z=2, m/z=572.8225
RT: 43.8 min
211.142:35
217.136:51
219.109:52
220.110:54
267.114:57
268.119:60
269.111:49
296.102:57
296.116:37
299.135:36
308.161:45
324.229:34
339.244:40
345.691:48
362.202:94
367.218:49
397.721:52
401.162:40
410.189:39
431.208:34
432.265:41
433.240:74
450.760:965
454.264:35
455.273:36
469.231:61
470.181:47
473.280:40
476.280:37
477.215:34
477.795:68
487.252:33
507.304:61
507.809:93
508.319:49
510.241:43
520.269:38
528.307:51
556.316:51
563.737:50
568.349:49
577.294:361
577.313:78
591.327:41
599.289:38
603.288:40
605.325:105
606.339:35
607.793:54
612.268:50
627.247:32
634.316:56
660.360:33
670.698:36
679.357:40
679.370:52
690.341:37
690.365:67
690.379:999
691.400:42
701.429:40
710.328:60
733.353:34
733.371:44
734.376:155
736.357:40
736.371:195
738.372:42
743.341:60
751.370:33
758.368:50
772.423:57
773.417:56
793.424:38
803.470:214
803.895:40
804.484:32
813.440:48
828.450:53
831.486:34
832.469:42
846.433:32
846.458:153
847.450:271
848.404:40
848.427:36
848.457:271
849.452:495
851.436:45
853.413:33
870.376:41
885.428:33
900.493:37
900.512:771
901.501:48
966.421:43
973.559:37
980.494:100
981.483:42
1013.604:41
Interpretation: MLPILGSAGTGK
Certainty: very strong, 99%
Explained intensity: 43%; Cleavages seen: 8 of 11; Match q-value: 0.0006; Organism: Candidatus Lokiarchaeum; Measured neutral mass: 1143.630 Da; Order not shown by the fragments: G9-K12
Assigned peaks: 211.14 = int LP; 217.14 = a2; 324.23 = int LPI; 345.69 = y8++; 362.20 = y4; 433.24 = y5; 450.76 = y10++; 455.27 = b4; 507.30 = y11++; 520.27 = y6; 568.35 = b5; 577.29 = y7; 690.38 = y8; 803.47 = y9; 900.51 = y10; 1013.60 = y11

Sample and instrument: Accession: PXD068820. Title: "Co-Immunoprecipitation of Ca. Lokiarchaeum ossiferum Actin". The sample analysed here came from Candidatus Lokiarchaeum ossiferum. Proteolytic enzyme: trypsin. For these measurements the instrument was timsTOF HT.